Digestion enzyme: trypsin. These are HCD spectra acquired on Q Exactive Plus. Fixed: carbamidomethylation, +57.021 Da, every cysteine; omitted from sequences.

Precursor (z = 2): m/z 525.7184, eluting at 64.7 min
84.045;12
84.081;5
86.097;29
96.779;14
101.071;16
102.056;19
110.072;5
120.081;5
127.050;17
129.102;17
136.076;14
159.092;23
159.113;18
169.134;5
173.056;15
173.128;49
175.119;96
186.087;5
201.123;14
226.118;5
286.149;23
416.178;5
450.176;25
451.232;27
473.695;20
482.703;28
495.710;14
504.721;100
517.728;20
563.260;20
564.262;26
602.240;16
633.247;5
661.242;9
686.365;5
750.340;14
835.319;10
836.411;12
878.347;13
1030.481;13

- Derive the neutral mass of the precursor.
  The calculation (m/z − 1.00728) × 2 returns 1049.422 Da.

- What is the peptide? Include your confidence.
  GDEWICDR, secure

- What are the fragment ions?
  - 84.045: imm E-H2O
- 86.097: imm L/I
- 102.056: imm E
- 159.092: imm W
- 173.056: b2
- 175.119: y1
- 450.176: y3
- 563.260: y4